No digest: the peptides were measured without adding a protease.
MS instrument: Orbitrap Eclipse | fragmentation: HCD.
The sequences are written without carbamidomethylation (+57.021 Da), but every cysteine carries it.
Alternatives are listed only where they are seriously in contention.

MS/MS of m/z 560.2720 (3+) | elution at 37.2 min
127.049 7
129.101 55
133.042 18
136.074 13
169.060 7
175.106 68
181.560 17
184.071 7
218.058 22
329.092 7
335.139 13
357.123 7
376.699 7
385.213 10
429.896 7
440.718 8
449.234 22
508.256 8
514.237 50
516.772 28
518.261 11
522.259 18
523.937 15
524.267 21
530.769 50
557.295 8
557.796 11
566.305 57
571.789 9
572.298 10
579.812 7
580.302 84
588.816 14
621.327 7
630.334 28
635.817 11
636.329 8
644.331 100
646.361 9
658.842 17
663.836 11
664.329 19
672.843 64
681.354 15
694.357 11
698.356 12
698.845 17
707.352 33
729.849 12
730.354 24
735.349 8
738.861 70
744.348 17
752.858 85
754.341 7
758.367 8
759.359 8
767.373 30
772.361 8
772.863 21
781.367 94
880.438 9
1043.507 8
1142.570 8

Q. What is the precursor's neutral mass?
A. With 1.00728 as the proton mass, (m/z − 1.00728) × 3 = 1677.794 Da.

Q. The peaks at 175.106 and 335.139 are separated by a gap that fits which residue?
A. They sit 160.033 apart, and that matches cysteine (C) with carbamidomethylation (residue mass 160.031).

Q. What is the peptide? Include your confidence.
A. QNRDVRQYVQGCGV
Estimated confidence: 0.99
Close rivals: none

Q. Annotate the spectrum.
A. 644.33 [b10++]; 781.37 [b13++]; 752.86 [b12++]; 580.30 [b9++]; 175.11 [y2]; 672.84 [b11++]; 530.77 [b8++]; 514.24 [b4]; 767.37 [y13-NH3++]; 218.06 [int GC]; 449.23 [b7++]; 772.86 [b13-NH3++]; 664.33 [b11-NH3++]; 522.26 [b8-NH3++]; 133.04 [immonium C(cam)]; 744.35 [b12-NH3++]; 136.07 [immonium Y]; 335.14 [y3]; 635.82 [b10-NH3++]; 663.84 [b11-H2O++]; 571.79 [b9-NH3++]; 880.44 [b7-NH3]; 440.72 [b7-NH3++]; 1142.57 [b9-NH3]; 1043.51 [b8-NH3]; 772.36 [b13-H2O++]; 376.70 [b6-NH3++]

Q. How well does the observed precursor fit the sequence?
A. The calculated m/z is 560.2741, so the error is -3.8 ppm.